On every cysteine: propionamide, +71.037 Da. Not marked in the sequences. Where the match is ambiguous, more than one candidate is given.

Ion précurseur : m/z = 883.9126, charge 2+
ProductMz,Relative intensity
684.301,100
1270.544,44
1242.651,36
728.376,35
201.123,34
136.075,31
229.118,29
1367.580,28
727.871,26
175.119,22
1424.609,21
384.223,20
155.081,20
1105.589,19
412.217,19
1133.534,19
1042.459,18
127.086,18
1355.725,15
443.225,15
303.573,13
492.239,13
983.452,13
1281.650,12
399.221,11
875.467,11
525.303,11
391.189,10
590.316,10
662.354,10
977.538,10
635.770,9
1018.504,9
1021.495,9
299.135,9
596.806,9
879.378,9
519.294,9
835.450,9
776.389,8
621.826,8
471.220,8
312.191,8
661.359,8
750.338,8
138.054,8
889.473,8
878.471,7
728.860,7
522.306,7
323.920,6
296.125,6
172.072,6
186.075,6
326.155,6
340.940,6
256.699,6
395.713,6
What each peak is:
y(1)	175.119
y(5)	519.294
y(6)	590.316
y(7)	661.359
y(8)	776.389
y(9)	889.473
y(10)	1018.504
y(11)	1133.534
b(4)	471.220
a(4)	443.225
imm Y	136.075
Interpretation: (pyro)-QPVYYDELDAASGSLR
Est. probability: 0.90
Modified residues: cyclisation to pyroglutamate on the N-terminus
Calculated monoisotopic mass: 1765.8159 Da
Precursor mass error: -3.0 ppm
Intensity explained: 16%
Bond coverage: 9 of 15
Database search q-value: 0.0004
Source protein: Pleckstrin homology domain containing A6 (PLEKHA6, A0A3Q1M501)
Observed mass: 1765.811 Da
Residues the ladder does not order: Q1-Y4, S12-L15
Probable co-eluting peptide: DILGPPMYEMEVSER [z=2] - b(2) 229.118, y(3) 391.189, b(4) 399.221, y(6) 750.338, y(7) 879.378, y(10) 1270.544, y(11) 1367.580, y(12) 1424.609

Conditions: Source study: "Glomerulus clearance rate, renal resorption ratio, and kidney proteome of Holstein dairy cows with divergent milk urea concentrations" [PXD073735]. The sample is from Bos taurus. Sample conditions: strain: German Holstein; material: kidney cortex and medulla; medium: total mixed ration, 15% crude protein. Proteolytic enzyme: trypsin. Instrument | Q Exactive HF.